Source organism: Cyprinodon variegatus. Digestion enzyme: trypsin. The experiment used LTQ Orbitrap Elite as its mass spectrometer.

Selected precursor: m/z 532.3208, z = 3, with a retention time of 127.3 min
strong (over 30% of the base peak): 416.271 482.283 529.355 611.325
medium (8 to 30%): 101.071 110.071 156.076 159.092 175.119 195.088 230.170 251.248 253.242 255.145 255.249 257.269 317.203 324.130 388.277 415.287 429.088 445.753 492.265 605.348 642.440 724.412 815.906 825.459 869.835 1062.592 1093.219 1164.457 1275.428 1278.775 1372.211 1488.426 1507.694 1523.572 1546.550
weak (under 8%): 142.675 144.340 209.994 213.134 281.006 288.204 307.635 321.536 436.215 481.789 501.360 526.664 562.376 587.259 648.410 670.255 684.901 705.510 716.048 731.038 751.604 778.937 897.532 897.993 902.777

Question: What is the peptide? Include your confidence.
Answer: (tmt)-SVILQTLEGHLR (99%)

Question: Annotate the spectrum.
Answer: y1 at 175.12; y2 at 288.20; y3²⁺ at 213.13; y4 at 482.28; y5 at 611.33; y6 at 724.41; y7 at 825.46; b1 at 317.20; b2 at 416.27; b3 at 529.36; b4 at 642.44; a2 at 388.28; a3 at 501.36; int(GH) at 195.09; int(EGH) at 324.13; immonium Q at 101.07; immonium H at 110.07; cleaved tag at 230.17

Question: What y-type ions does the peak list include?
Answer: y1, y2, y3, y4, y5, y6 and y7.